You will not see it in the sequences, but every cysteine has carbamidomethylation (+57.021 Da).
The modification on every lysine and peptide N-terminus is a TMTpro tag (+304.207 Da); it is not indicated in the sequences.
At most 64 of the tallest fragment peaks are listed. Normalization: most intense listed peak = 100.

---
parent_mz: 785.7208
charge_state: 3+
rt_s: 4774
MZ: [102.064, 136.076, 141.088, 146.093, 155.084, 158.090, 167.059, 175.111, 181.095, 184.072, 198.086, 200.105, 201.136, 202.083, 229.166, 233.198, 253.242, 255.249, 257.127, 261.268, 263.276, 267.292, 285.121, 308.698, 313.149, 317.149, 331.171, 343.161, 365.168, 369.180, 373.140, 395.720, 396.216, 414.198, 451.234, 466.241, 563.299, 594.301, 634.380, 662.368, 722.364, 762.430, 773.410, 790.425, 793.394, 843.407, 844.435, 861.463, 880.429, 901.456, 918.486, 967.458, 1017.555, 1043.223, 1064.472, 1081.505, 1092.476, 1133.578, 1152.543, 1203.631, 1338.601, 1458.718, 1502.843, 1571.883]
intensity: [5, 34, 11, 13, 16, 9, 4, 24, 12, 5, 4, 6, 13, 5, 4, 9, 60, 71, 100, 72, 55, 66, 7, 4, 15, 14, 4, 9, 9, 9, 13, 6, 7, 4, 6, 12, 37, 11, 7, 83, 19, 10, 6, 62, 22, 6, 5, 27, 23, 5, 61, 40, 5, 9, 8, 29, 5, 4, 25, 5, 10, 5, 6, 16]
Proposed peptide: EEVQAGVDAANSSAQQYQR
Confidence: confident
Theoretical neutral mass: 2354.1423 Da | Mass error: -0.7 ppm | Intensity explained: 54% | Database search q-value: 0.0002 | Neutral mass: 2354.141 Da | Order taken from the database: E1-E2, D8-A9, Y17-R19
What each peak is: 136.076 -> immonium Y, 158.090 -> y1-NH3+, 184.072 -> internal NS-H2O, 200.105 -> internal QA, 202.083 -> internal NS, 257.127 -> internal QQ, 343.161 -> internal AGVD, 466.241 -> y3+, 563.299 -> b2+, 594.301 -> y4+, 634.380 -> a3+, 662.368 -> b3+, 722.364 -> y5+, 762.430 -> a4+, 773.410 -> b4-NH3+, 790.425 -> b4+, 793.394 -> y6+, 844.435 -> b5-NH3+, 861.463 -> b5+, 880.429 -> y7+, 901.456 -> b6-NH3+, 918.486 -> b6+, 967.458 -> y8+, 1017.555 -> b7+, 1064.472 -> y9-NH3+, 1081.505 -> y9+, 1152.543 -> y10+, 1203.631 -> b9+, 1338.601 -> y12+, 1458.718 -> b12-NH3+

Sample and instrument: The sample analysed here came from Cricetulus griseus. Conditions of this sample: run type: fraction series; strain: CHO-K1 GS; material: cells; extract: tryptic peptides, high pH reversed-phase fraction; fraction: fraction 2. The enzyme used for digestion was trypsin. Acquisition instrument: timsTOF Pro.